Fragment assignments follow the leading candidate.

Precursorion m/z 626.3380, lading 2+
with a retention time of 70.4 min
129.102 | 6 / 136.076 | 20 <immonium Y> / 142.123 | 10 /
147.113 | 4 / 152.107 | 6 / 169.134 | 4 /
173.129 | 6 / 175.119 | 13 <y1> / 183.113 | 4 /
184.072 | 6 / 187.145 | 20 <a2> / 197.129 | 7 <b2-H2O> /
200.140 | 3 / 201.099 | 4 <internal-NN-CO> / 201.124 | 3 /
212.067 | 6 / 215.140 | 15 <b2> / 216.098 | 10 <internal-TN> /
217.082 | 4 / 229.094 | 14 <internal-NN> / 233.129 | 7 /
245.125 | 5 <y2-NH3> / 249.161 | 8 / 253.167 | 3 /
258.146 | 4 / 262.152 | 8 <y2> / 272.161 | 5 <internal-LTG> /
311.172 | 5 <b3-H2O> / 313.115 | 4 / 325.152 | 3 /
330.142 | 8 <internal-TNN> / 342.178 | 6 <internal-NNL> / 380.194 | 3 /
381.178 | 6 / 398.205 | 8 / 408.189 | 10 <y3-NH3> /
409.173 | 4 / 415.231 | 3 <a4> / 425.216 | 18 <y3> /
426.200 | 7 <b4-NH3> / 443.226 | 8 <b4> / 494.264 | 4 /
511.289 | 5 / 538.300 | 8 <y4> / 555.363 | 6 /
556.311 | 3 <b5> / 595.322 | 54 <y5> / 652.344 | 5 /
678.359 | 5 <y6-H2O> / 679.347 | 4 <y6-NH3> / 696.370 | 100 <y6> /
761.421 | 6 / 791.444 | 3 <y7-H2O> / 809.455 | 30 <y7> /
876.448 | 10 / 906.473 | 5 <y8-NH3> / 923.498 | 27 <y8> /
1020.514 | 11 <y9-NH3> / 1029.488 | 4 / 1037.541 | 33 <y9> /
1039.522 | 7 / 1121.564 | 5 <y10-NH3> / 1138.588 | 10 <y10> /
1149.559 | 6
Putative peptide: LTNNLTGLYSR (0.99)
Modified residues: none
Elemental formula: C54H90N16O18
Theoretical neutral mass: 1250.6619 Da
Precursor error: -0.4 ppm
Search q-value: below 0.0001
Observed mass: 1250.661 Da
Order not shown by the fragments: none

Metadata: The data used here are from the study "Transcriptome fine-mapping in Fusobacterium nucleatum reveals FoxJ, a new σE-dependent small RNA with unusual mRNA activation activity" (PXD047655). Biological source: Fusobacterium nucleatum subsp. nucleatum ATCC 23726. Sample details: strain: ATCC 23726; material: cells; genome: NZ_CP028109.1. Peptides were produced with trypsin as the protease. Instrument: Orbitrap Fusion, HCD.